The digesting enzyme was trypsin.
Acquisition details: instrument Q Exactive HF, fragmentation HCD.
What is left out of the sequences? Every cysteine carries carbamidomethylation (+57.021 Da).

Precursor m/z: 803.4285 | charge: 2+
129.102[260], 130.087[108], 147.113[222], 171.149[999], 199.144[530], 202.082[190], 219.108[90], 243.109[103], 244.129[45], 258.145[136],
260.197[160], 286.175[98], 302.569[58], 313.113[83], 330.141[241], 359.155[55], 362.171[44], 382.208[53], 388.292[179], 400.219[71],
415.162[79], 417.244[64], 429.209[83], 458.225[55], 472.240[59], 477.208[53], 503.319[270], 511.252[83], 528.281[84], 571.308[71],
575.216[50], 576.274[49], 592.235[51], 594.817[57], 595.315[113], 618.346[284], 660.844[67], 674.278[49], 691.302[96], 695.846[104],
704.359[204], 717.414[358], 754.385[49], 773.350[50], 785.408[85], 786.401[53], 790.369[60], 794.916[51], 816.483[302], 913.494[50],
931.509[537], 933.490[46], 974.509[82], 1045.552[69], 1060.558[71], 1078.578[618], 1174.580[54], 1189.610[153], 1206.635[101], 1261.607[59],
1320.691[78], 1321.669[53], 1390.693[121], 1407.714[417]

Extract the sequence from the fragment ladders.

Precursor m/z = 803.4285, charge = 2+, neutral mass = 1604.842 Da.

Series: y; read from: C-terminus; start: water plus a proton (19.018):
y1 147.113: +128.095 = K
y2 260.197: +113.084 = L/I
y3 388.292: +128.095 = K
y4 503.319: +115.027 = D
y5 618.346: +115.027 = D
y6 717.414: +99.068 = V
y7 816.483: +99.069 = V
y8 931.509: +115.026 = D
y9 1078.578: +147.069 = F
y10 1206.635: +128.057 = Q
y11 1320.691: +114.056 = N
y12 1407.714: +87.023 = S
Whole peptide (MH+) minus the last y ion: 198.14 = perhaps V + V

b series, N-terminal end first, starting from the mass of a proton (1.007):
b2 199.144: +198.137 = perhaps V + V
b3 286.175: +87.031 = S
b4 400.219: +114.044 = N
b5 528.281: +128.062 = Q
b7 790.369: +262.088 = a mass that would fit D + F, or M + M

From these steps alone: <gap 198.137>SNQFDVVDDKLK. L stands for leucine or isoleucine, which have the same mass.

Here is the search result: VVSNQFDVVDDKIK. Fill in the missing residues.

198.137: VV, 198.137 by calculation
Its calculated mass is 1604.841 Da, and the precursor gives 1604.842.

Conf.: 99%
Labelled peaks: 129.102 is y1-H2O; 130.087 is y1-NH3; 147.113 is y1; 171.149 is a2; 199.144 is b2; 202.082 is int(SN); 243.109 is int(NQ); 244.129 is int(DK); 260.197 is y2; 286.175 is b3; 330.141 is int(SNQ); 359.155 is int(DDK); 362.171 is int(FDV); 382.208 is b4-H2O; 388.292 is y3; 400.219 is b4; 429.209 is int(VSNQ); 458.225 is int(VDDK); 472.240 is int(DDKI); 477.208 is int(SNQF); 503.319 is y4; 511.252 is b5-NH3; 528.281 is b5; 594.817 is y10-H2O(2+); 595.315 is y10-NH3(2+); 618.346 is y5; 660.844 is y11(2+); 695.846 is y12-NH3(2+); 704.359 is y12(2+); 717.414 is y6; 773.350 is b7-NH3; 790.369 is b7; 794.916 is p-NH3(2+); 816.483 is y7; 913.494 is y8-H2O; 931.509 is y8; 1060.558 is y9-H2O; 1078.578 is y9; 1189.610 is y10-NH3; 1206.635 is y10; 1320.691 is y11; 1390.693 is y12-NH3; 1407.714 is y12